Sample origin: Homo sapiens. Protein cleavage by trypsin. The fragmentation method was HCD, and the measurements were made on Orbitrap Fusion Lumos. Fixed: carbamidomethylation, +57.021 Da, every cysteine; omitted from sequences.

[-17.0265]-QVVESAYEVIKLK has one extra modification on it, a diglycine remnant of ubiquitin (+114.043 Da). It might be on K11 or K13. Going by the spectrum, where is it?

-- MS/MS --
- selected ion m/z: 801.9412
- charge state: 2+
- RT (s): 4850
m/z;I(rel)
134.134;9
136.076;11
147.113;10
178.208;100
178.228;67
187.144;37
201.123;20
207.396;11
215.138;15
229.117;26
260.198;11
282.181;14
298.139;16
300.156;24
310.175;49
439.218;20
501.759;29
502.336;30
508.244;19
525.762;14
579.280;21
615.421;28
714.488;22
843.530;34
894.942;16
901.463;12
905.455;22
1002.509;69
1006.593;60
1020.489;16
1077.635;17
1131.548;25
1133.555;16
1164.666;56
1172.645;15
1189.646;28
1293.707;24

Take y1 at 147.113 and y2 at 260.198: this evidence fits K11 and not K13. The modified residue is K11: [-17.0265]-QVVESAYEVIK[+114.0429]LK.

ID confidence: firm
Matched peaks: imm Y at 136.08; y1 at 147.11; int. VE-CO at 201.12; int. VE at 229.12; y2 at 260.20; a3 at 282.18; b3 at 310.18; b4 at 439.22; y3 at 502.34; b5-H2O at 508.24; b6-H2O at 579.28; y4 at 615.42; y5 at 714.49; y6 at 843.53; y7 at 1006.59; y8 at 1077.64; y9 at 1164.67; y10 at 1293.71